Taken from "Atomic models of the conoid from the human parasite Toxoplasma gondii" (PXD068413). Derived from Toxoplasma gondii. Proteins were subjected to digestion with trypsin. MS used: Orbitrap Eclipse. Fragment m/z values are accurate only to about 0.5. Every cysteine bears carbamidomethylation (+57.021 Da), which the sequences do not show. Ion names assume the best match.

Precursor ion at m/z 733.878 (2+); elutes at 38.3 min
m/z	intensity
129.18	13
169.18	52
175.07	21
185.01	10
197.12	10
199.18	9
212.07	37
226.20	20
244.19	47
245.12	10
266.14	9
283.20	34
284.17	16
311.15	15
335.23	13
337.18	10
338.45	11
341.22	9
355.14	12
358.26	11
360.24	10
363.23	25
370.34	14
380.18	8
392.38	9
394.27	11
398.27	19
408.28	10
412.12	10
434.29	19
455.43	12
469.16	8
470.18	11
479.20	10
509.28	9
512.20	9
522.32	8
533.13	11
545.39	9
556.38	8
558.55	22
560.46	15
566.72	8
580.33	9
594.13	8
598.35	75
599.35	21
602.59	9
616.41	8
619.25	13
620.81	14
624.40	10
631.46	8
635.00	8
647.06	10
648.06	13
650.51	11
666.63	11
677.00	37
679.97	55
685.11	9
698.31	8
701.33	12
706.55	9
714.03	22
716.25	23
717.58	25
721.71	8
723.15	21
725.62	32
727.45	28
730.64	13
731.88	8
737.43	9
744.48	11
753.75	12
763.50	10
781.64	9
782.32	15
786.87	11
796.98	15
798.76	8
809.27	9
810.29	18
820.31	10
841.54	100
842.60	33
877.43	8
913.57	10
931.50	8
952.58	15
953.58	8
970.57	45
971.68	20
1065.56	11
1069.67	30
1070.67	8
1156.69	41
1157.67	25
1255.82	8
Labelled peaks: 244.19 -> y_2+ +PK | 545.39 -> y_5+ +SVD | 616.41 -> y_6+ +A | 744.48 -> y_8+ +GA | 841.54 -> y_9+ +P | 970.57 -> y_10+ +E | 1069.67 -> y_11+ +V | 1156.69 -> y_12+ +S | 1255.82 -> y_13+ +V | 677.00 -> y_14++ +P | 212.07 -> b_3+ +GGP | 311.15 -> b_4+ +V | 398.27 -> b_5+ +S | 129.18 -> y_1-H2O+ | 226.20 -> y_2-H2O+ | 341.22 -> y_3-H2O+ | 727.45 -> y_8-NH3+ | 952.58 -> y_10-H2O+ | 380.18 -> b_5-H2O+ | 283.20 -> a_4+ | 370.34 -> a_5+ | 598.35 -> a_7+ or y_6-H2O+ | 842.60 -> y_9+ 13C | 971.68 -> y_10+ 13C | 1070.67 -> y_11+ 13C | 1157.67 -> y_12+ 13C
Proposed peptide: GGPVSVEPGAASVDPK 99%
Molecular formula: C63H103N17O23 | Intensity explained: 42% | Backbone bonds with an ion: 10 of 15 | From protein: Uncharacterized protein (TGME49_214910, S8EVW8) | Position in protein: 468-483 | Organism: Toxoplasma gondii | Residues whose order the peaks leave open: G9-A10, S12-D14, P15-K16